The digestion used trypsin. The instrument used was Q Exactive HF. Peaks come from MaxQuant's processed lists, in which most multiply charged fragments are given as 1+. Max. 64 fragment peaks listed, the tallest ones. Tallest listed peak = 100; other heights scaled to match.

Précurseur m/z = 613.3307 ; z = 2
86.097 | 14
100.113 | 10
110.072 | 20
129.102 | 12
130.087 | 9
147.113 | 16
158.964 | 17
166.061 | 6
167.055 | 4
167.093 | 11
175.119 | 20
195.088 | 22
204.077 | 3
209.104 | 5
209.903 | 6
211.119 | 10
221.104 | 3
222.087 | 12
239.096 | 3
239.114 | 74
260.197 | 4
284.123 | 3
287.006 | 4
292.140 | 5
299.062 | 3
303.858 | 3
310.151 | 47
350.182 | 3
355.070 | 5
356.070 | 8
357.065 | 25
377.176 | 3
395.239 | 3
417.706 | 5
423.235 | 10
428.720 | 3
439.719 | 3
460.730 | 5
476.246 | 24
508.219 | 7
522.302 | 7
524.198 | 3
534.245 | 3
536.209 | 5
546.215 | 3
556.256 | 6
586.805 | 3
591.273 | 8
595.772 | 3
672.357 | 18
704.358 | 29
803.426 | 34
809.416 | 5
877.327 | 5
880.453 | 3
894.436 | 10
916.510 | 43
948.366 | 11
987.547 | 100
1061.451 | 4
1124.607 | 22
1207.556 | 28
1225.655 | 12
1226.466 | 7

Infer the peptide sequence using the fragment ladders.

The precursor at m/z 613.3307, charge 2+, has a neutral mass of 1224.647 Da.

The y ladder begins at 19.018 (water plus a proton) and is read from the C-terminus:
y1 175.119: +156.101 = R
y3 377.176: +202.057 = a gap that fits D + S (order open)
y4 476.246: +99.070 = V
y5 591.273: +115.027 = D
y6 704.358: +113.085 = L/I
y7 803.426: +99.068 = V
y8 916.510: +113.084 = L/I
y9 987.547: +71.037 = A
y10 1124.607: +137.060 = H
Subtracting the last y ion from MH+: 101.05 = T

b series, read from the N-terminus, starting from a proton (1.007):
b2 239.114: +238.107 = a gap that fits H + T (order open)
b3 310.151: +71.037 = A
b4 423.235: +113.084 = L/I
b5 522.302: +99.067 = V

Sequence with mass gaps: THALVLDV[202.057 Da]R. Read L as L or I.

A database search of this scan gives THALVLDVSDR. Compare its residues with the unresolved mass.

SD weighs 202.059, for the gap of 202.057.
Its calculated mass is 1224.646 Da, and the precursor gives 1224.647.

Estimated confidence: almost certain
Peak identities: 86.097 L/I immonium, 110.072 H immonium, 175.119 y1, 209.104 int(HA), 211.119 a2, 221.104 b2-H2O, 239.114 b2, 292.140 b3-H2O, 310.151 b3, 377.176 y3, 395.239 a4, 423.235 b4, 476.246 y4, 522.302 b5, 591.273 y5, 704.358 y6, 803.426 y7, 916.510 y8, 987.547 y9, 1124.607 y10, 1225.655 p